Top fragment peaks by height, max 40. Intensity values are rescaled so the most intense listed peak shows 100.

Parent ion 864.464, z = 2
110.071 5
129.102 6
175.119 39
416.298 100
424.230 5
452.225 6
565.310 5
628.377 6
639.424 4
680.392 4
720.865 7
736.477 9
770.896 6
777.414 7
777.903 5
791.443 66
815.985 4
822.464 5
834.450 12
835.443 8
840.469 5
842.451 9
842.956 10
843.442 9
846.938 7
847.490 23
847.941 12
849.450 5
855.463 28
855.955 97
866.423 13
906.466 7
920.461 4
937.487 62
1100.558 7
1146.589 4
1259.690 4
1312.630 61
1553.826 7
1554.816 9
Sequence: AVSGHLTRDYPDKLR (prob. 0.99)
Modified residues: none; Calculated monoisotopic mass: 1726.9115 Da; Matched intensity: 76%; Backbone bonds with an ion: 8 of 14; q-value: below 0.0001; Observed mass: 1726.913 Da
Assignments:
  110.071 Imm-H
  175.119 y1
  416.298 y3
  424.230 a5
  452.225 b5
  565.310 b6
  628.377 y5
  720.865 b13 2+
  770.896 y13-NH3 2+
  777.414 b14 2+
  791.443 y6
  822.464 b8
  855.463 precursor-H2O 2+
  855.955 precursor-NH3 2+
  906.466 y7
  920.461 b9-NH3
  937.487 b9
  1100.558 b10
  1146.589 y9-NH3
  1312.630 b12

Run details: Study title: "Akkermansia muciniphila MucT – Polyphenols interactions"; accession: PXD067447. Organism of origin: Akkermansia muciniphila ATCC BAA-835. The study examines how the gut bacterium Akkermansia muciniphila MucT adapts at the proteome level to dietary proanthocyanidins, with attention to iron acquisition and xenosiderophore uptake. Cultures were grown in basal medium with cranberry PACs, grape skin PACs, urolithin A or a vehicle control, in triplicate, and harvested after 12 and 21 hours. Sample conditions: strain: MucT (ATCC BAA-835); material: cells; medium: basal medium; treatment: vehicle control; time: 21 h. The digesting enzyme was trypsin. Measured on Orbitrap Exploris 480 (HCD).